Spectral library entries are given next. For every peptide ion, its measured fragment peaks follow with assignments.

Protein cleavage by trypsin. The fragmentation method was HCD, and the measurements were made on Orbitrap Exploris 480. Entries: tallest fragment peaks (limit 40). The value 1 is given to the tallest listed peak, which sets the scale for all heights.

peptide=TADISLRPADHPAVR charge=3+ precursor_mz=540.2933
979.473 : 0.03
868.452 : 0.03
862.459 : 0.02 "y_8"
843.488 : 0.04
816.421 : 0.82
798.411 : 0.08
759.411 : 0.03 "y_14^2"
753.421 : 0.02
723.894 : 0.10 "y_13^2"
687.378 : 0.47
666.385 : 0.04 "y_12^2"
630.358 : 0.05
609.837 : 0.05 "y_11^2"
579.338 : 0.07 "y_5"
571.309 : 0.02
501.315 : 0.14
442.281 : 0.04 "y_4"
394.161 : 0.04
388.230 : 0.10
317.193 : 0.06
316.115 : 0.01
293.113 : 0.04
288.119 : 0.07 "b_3"
265.118 : 0.30
246.157 : 0.02
237.123 : 1.00
219.113 : 0.01
209.140 : 0.02
207.113 : 0.02
193.097 : 0.02
192.102 : 0.02
175.119 : 0.05 "y_1"
173.092 : 0.10 "b_2"
147.113 : 0.02
145.097 : 0.19 "a_2"
136.076 : 0.10
129.102 : 0.02
110.071 : 0.05 "H immonium"
102.055 : 0.02
101.071 : 0.06
P(correct): 99%

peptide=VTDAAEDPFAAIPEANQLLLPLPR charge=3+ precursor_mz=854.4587
1360.799 : 1.00 "y_12"
1292.718 : 0.10
1291.695 : 0.13
1201.572 : 0.27 "b_12"
1162.650 : 0.12
1088.487 : 0.34 "b_11"
1063.655 : 0.14 "y_9"
1047.633 : 0.10
1017.453 : 0.21 "b_10"
1004.495 : 0.09
946.412 : 0.12 "b_9"
934.531 : 0.23
933.537 : 0.15
876.458 : 0.09
845.436 : 0.13
844.948 : 0.18
821.549 : 0.24
786.475 : 0.10
777.409 : 0.32
775.362 : 0.09
766.405 : 0.09
708.476 : 0.36 "y_6"
702.294 : 0.25 "b_7"
687.401 : 0.11
680.900 : 0.21 "y_12^2"
653.323 : 0.17 "internal PEANQL"
595.391 : 0.53 "y_5"
592.208 : 0.13
540.241 : 0.17 "internal PEANQ"
500.287 : 0.11 "internal PFAAI"
482.308 : 0.80 "y_4"
412.179 : 0.09 "internal PEAN"
387.198 : 0.14
298.139 : 0.17 "b_3-H2O"
272.171 : 0.19 "y_2"
227.102 : 0.13 "internal PE"
201.123 : 0.20 "b_2"
173.128 : 0.10 "a_2"
136.076 : 0.14
120.081 : 0.21 "F immonium"
P(correct): 99%

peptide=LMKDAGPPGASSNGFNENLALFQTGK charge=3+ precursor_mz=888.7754
1355.651 : 0.29
1264.570 : 0.30
1234.641 : 0.46 "y_11"
1219.590 : 0.26
1208.566 : 0.17 "b_13-H2O"
1207.542 : 0.22
1202.522 : 0.24
1121.575 : 0.35
1120.603 : 0.27 "y_10"
1067.476 : 0.27
1055.444 : 0.39
1048.534 : 0.18
1047.518 : 0.40
1025.512 : 0.24 "b_11"
992.537 : 0.41
991.566 : 0.43 "y_9"
942.360 : 0.74
938.473 : 0.21 "b_10"
893.446 : 0.35
885.349 : 0.22
877.525 : 0.36 "y_8"
792.397 : 0.22 "b_8-H2O"
782.361 : 0.45
764.433 : 1.00 "y_7"
693.398 : 0.57 "y_6"
659.302 : 0.51
647.260 : 0.21
616.317 : 0.32 "b_6"
604.321 : 0.30
580.310 : 0.66 "y_5"
559.291 : 0.17 "b_5"
494.230 : 0.26
433.240 : 0.37 "y_4"
423.168 : 0.20
305.182 : 0.39 "y_3"
217.136 : 0.18 "a_2"
204.133 : 0.27 "y_2"
147.113 : 0.21 "y_1"
129.102 : 0.48 "y_1-H2O"
120.081 : 0.34 "F immonium"
P(correct): 99%

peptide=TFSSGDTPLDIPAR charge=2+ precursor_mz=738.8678
1249.656 : 0.16
1228.612 : 0.57 "y_12"
1201.616 : 0.08
1141.572 : 0.25 "y_11"
1054.548 : 0.25 "y_10"
1043.563 : 0.13
1033.550 : 0.12
1023.511 : 0.36
1008.496 : 0.15
997.526 : 0.11 "y_9"
944.491 : 0.19
905.402 : 0.09
882.505 : 0.29 "y_8"
860.433 : 0.17
808.380 : 0.09
806.378 : 0.09
781.458 : 0.68 "y_7"
760.398 : 0.11
747.364 : 0.14
730.380 : 0.10
716.383 : 0.13
601.311 : 0.23
571.321 : 0.16 "y_5"
456.295 : 0.33 "y_4"
448.168 : 0.11
343.207 : 0.47 "y_3"
336.156 : 0.08 "b_3"
301.187 : 0.16
249.123 : 0.52 "b_2"
228.135 : 0.12
221.128 : 1.00 "a_2"
207.112 : 0.09
175.118 : 0.21 "y_1"
171.113 : 0.09
147.113 : 0.18
136.076 : 0.24
129.102 : 0.17
120.081 : 0.22 "F immonium"
110.072 : 0.08
101.071 : 0.15
P(correct): 99%

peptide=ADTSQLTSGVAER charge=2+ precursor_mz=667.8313
1148.593 : 0.05 "y_11"
1047.541 : 0.19 "y_10"
1030.517 : 0.03 "y_10-NH3"
960.510 : 0.26 "y_9"
943.482 : 0.07 "y_9-NH3"
942.493 : 0.03 "y_9-H2O"
832.452 : 0.71 "y_8"
814.433 : 0.04
719.368 : 1.00 "y_7"
618.320 : 0.42 "y_6"
616.294 : 0.07 "b_6"
598.283 : 0.04 "b_6-H2O"
588.298 : 0.03 "a_6"
531.288 : 0.23 "y_5"
503.210 : 0.10 "b_5"
485.199 : 0.10 "b_5-H2O"
474.267 : 0.04 "y_4"
468.175 : 0.03
467.188 : 0.04
430.230 : 0.04 "internal TSQL"
392.178 : 0.04
375.200 : 0.18 "y_3"
375.150 : 0.03 "b_4"
374.168 : 0.03
357.140 : 0.14 "b_4-H2O"
339.130 : 0.05
317.145 : 0.06 "internal TSQ"
304.162 : 0.04 "y_2"
299.135 : 0.05 "internal TSQ-H2O"
288.119 : 0.14 "b_3"
270.107 : 0.06 "b_3-H2O"
217.082 : 0.03 "internal DT"
216.098 : 0.11 "internal SQ"
189.087 : 0.06 "internal TS"
187.071 : 0.15 "b_2"
175.119 : 0.09 "y_1"
171.077 : 0.05 "internal TS-H2O"
159.077 : 0.05 "a_2"
141.066 : 0.03
101.071 : 0.10 "Q immonium"
P(correct): 99%